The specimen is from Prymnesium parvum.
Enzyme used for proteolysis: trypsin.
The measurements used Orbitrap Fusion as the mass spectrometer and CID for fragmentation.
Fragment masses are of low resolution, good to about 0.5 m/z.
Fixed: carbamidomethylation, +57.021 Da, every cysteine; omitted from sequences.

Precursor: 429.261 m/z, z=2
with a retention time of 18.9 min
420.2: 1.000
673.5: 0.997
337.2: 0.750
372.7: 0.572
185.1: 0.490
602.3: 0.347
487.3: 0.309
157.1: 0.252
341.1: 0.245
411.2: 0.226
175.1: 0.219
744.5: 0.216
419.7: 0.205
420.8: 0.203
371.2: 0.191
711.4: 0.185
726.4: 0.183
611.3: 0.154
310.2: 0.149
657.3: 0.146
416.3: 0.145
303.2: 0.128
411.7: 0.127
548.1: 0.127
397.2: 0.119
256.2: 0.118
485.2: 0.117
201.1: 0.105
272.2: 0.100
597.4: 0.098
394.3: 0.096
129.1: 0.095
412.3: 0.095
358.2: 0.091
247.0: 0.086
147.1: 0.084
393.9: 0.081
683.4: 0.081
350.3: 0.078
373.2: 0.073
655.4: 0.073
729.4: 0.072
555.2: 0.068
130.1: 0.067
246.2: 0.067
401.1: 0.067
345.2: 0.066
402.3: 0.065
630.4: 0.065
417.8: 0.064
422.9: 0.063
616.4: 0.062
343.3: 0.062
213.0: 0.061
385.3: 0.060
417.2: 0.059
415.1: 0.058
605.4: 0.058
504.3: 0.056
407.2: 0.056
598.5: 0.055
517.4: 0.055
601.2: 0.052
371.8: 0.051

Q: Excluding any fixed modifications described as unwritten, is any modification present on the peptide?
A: No, none.

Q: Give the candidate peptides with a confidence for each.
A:
#1 LAADAIKR (0.99)

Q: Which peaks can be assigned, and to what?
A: a2 or y1-18 (157.1), y1 (175.1), b2 (185.1), b3 (256.2), y2 (303.2), y6^2+ (337.2), b4 (371.2), y7^2+ (372.7), y3 (416.3), prec-18^2+ (420.2), y4 (487.3), b6 (555.2), y5 (602.3), y6 (673.5), b7 (683.4), y7 (744.5)

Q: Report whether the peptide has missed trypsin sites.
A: 1 missed: after K7.

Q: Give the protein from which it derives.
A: Eukaryotic translation initiation factor 3 subunit A (AB1Y20_015703, A0AB34JZA6), residues 600 to 607.

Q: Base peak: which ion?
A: The signal at m/z 420.2 is annotated prec-18^2+: the whole peptide after loss of water.